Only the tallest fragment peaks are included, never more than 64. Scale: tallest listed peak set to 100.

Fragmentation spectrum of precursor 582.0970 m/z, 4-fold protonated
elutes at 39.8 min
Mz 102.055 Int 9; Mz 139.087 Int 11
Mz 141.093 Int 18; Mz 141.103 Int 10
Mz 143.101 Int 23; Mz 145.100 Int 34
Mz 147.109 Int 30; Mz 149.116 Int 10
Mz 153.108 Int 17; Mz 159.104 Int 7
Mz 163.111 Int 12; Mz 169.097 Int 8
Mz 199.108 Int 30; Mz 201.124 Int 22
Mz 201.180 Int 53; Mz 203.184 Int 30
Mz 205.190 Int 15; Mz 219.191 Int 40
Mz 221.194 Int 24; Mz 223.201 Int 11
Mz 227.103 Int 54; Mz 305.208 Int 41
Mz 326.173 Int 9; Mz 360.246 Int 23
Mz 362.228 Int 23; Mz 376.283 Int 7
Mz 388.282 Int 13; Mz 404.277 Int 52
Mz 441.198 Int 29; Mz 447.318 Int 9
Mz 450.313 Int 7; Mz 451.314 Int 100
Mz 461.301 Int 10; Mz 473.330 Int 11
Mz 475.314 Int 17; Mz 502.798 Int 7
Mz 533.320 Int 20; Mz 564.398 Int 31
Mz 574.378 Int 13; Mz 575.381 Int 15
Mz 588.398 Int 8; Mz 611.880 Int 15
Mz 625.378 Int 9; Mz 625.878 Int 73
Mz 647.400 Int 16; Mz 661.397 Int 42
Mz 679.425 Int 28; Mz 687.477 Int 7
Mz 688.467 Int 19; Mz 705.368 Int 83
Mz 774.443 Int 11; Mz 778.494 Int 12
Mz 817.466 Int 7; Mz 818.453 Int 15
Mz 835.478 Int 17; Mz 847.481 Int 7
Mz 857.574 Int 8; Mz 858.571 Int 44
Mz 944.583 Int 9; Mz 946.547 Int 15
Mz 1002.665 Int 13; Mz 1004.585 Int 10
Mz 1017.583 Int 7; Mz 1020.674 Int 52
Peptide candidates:
1. [+304.2054]-VEGDLK[+304.2054]APEVDIK[+304.2054]	0.99
Modified residues: an iTRAQ 8-plex tag on the N-terminus, an iTRAQ 8-plex tag on K6 and an iTRAQ 8-plex tag on K13
Elemental formula: C83[13C]21H177N24[15N]3O31
Error: -5.6 ppm
Share of listed intensity explained: 40%
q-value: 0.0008
Protein match: AHNAK nucleoprotein (AHNAK, A0A452EQJ4)
Organism: Capra hircus
Precursor neutral mass: 2324.359 Da
Order not fixed by the main ion series: G3-D4, P8-E9
Fragment ions:
Mz 102.055 Int 9 "imm(E)"; Mz 139.087 Int 11 "unassigned"
Mz 141.093 Int 18 "unassigned"; Mz 141.103 Int 10 "unassigned"
Mz 143.101 Int 23 "unassigned"; Mz 145.100 Int 34 "unassigned"
Mz 147.109 Int 30 "unassigned"; Mz 149.116 Int 10 "unassigned"
Mz 153.108 Int 17 "unassigned"; Mz 159.104 Int 7 "unassigned"
Mz 163.111 Int 12 "unassigned"; Mz 169.097 Int 8 "unassigned"
Mz 199.108 Int 30 "unassigned"; Mz 201.124 Int 22 "unassigned"
Mz 201.180 Int 53 "unassigned"; Mz 203.184 Int 30 "unassigned"
Mz 205.190 Int 15 "unassigned"; Mz 219.191 Int 40 "unassigned"
Mz 221.194 Int 24 "unassigned"; Mz 223.201 Int 11 "unassigned"
Mz 227.103 Int 54 "unassigned"; Mz 305.208 Int 41 "intact tag"
Mz 326.173 Int 9 "unassigned"; Mz 360.246 Int 23 "unassigned"
Mz 362.228 Int 23 "unassigned"; Mz 376.283 Int 7 "a1"
Mz 388.282 Int 13 "unassigned"; Mz 404.277 Int 52 "b1"
Mz 441.198 Int 29 "int PEVD"; Mz 447.318 Int 9 "unassigned"
Mz 450.313 Int 7 "unassigned"; Mz 451.314 Int 100 "y1"
Mz 461.301 Int 10 "unassigned"; Mz 473.330 Int 11 "unassigned"
Mz 475.314 Int 17 "unassigned"; Mz 502.798 Int 7 "y6(2+)"
Mz 533.320 Int 20 "b2"; Mz 564.398 Int 31 "y2"
Mz 574.378 Int 13 "unassigned"; Mz 575.381 Int 15 "unassigned"
Mz 588.398 Int 8 "unassigned"; Mz 611.880 Int 15 "unassigned"
Mz 625.378 Int 9 "unassigned"; Mz 625.878 Int 73 "b6(2+)"
Mz 647.400 Int 16 "unassigned"; Mz 661.397 Int 42 "b7(2+)"
Mz 679.425 Int 28 "y3"; Mz 687.477 Int 7 "unassigned"
Mz 688.467 Int 19 "unassigned"; Mz 705.368 Int 83 "b4"
Mz 774.443 Int 11 "b9(2+)"; Mz 778.494 Int 12 "y4"
Mz 817.466 Int 7 "unassigned"; Mz 818.453 Int 15 "b5"
Mz 835.478 Int 17 "unassigned"; Mz 847.481 Int 7 "unassigned"
Mz 857.574 Int 8 "unassigned"; Mz 858.571 Int 44 "unassigned"
Mz 944.583 Int 9 "unassigned"; Mz 946.547 Int 15 "unassigned"
Mz 1002.665 Int 13 "unassigned"; Mz 1004.585 Int 10 "y6"
Mz 1017.583 Int 7 "unassigned"; Mz 1020.674 Int 52 "unassigned"

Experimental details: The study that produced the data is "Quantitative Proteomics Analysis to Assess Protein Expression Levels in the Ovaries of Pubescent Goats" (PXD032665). Sample organism: Capra hircus. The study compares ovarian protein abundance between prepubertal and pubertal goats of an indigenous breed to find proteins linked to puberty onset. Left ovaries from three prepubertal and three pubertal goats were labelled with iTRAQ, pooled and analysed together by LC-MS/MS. Experimental condition: strain: Anhui white goat; material: ovary; itraq mix: prepubertal and pubertal ovaries. Proteins were digested with trypsin. The measurements were made on Q Exactive HF.